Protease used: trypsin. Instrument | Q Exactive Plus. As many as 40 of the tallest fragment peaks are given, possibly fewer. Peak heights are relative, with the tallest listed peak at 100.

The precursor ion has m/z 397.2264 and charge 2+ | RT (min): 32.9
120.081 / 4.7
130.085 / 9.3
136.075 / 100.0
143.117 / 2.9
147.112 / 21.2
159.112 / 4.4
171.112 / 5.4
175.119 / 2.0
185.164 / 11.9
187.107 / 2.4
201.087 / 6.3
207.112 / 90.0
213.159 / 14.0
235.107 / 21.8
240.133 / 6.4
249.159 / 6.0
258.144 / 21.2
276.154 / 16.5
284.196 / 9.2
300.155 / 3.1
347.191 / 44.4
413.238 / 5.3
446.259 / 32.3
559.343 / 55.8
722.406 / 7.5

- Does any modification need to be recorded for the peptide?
  No, nothing to report.

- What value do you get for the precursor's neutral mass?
  The calculation (m/z − 1.00728) × 2 returns 792.438 Da.

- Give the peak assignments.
  * 147.11 = y1 +K
* 276.15 = y2 +E
* 347.19 = y3 +A
* 446.26 = y4 +V
* 559.34 = y5 +L
* 722.41 = y6 +Y
* 235.11 = b2 +AY
* 130.09 = y1-NH3
* 258.14 = y2-H2O
* 207.11 = a2
* 143.12 = int(VA-CO)
* 171.11 = int(VA)
* 185.16 = int(LV-CO)
* 201.09 = int(AE)
* 213.16 = int(LV)
* 284.20 = int(LVA)
* 300.16 = int(VAE)
* 413.24 = int(LVAE)
* 136.08 = imm Y

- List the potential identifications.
  AYLVAEK (confidence 99%)

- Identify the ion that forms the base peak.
  It is imm Y at m/z 136.075: the immonium ion of tyrosine.

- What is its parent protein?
  Heat shock protein HSP 90-alpha A2 (HSP90AA2P, Q14568), residues 141 to 147 (shared; other genes: 3).

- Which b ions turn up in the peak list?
  b2.

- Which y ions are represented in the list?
  y1, y2, y3, y4, y5 and y6.